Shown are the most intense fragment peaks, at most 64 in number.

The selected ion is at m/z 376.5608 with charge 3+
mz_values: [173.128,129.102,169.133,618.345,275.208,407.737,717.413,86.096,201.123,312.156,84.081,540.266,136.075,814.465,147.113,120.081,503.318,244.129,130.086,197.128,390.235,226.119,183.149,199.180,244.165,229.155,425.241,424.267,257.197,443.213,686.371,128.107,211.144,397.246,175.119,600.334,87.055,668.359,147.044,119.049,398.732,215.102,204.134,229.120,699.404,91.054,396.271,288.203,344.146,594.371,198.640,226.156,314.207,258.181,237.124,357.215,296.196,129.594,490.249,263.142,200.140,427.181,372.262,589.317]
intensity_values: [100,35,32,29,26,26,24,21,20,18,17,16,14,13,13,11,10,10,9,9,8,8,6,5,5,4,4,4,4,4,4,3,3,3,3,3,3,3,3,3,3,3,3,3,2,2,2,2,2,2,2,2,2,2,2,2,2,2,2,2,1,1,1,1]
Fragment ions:
147.113  y1+ +K
275.208  y2+ +K
390.235  y3+ +D
503.318  y4+ +L
618.345  y5+ +D
717.413  y6+ +V
814.465  y7+ +P
407.737  y7++
201.123  b2+ +SL
314.207  b3+ +L
129.102  y1-H2O+
130.086  y1-NH3+
257.197  y2-H2O+
258.181  y2-NH3+
129.594  y2-NH3++
600.334  y5-H2O+
699.404  y6-H2O+
398.732  y7-H2O++
296.196  b3-H2O+
173.128  a2+
169.133  int. PV-CO
183.149  int. LP-CO
197.128  int. PV
211.144  int. LP
215.102  int. VD
229.120  int. DL
244.129  int. DK
312.156  int. PVD
344.146  int. DLD
357.215  int. LDK
425.241  int. LPVD
443.213  int. VDLD
540.266  int. PVDLD
668.359  int. PVDLDK
84.081  Imm-K-NH3
86.096  Imm-L/I
Assignment: SLLPVDLDKK (0.99)
Mods: none; Elemental formula: C51H90N12O16; Matched intensity: 83%; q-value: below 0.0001; Protein's organism: Pisum sativum; Precursor neutral mass: 1126.661 Da

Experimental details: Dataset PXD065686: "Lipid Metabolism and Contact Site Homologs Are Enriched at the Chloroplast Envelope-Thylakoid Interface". Sample from Lathyrus oleraceus. The sample: material: chloroplast membrane fraction; extract: sucrose gradient membrane fraction, in-gel tryptic digest. The enzyme used for digestion was trypsin. These spectra were measured on Orbitrap Eclipse.